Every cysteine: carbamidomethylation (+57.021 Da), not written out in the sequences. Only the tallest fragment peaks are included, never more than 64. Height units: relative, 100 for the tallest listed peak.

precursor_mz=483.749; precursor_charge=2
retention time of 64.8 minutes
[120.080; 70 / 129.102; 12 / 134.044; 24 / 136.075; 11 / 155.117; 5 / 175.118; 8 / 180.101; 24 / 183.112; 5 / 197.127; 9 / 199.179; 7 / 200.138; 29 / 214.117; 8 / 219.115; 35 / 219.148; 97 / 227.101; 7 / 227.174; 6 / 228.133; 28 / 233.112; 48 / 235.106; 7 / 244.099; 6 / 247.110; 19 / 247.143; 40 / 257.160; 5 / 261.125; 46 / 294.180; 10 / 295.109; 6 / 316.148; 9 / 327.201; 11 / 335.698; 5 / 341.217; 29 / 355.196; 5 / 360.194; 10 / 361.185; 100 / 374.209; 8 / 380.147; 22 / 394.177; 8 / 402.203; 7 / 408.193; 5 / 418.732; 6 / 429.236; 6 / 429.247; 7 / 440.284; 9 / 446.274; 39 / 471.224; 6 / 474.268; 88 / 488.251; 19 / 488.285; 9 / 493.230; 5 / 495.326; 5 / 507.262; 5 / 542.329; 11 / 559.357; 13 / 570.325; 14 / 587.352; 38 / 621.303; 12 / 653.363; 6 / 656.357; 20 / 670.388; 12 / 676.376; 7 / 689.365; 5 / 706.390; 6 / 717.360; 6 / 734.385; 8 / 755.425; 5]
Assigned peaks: {"y1 +D": 134.044, "y2 +V": 233.112, "y3 +M(ox)": 380.147, "y4 +L": 493.230, "b2 +FV": 247.143, "b3 +N": 361.185, "b4 +I": 474.268, "b5 +L": 587.352, "b6 +M(ox)": 734.385, "y3-64": 316.148, "y6-64": 656.357, "y7-64": 755.425, "b5-17": 570.325, "b6-64": 670.388, "b6-17": 717.360, "a2": 219.148, "a4": 446.274, "a5": 559.357, "a6": 706.390, "internal IL-28": 199.179, "internal NI-28": 200.138, "internal VN": 214.117, "internal M(ox)V-28": 219.115, "internal IL": 227.174, "internal NI": 228.133, "internal M(ox)V": 247.110, "internal LM(ox)": 261.125, "internal VNI": 327.201, "internal NIL": 341.217, "internal LM(ox)V": 360.194, "internal ILM(ox)": 374.209, "internal VNIL": 440.284, "internal NILM(ox)": 488.251, "F immonium": 120.080}
Proposed peptides:
1. FVNILM(ox)VD | 0.99
Mods: oxidation on M6 | Bonds covered: 6 of 7 | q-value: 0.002 | Neutral mass: 965.483 Da | Peptide ends: one end was not made by the enzyme

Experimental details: The peptides come from proteins digested with trypsin. Note that the data were acquired on Orbitrap Fusion Lumos with HCD fragmentation.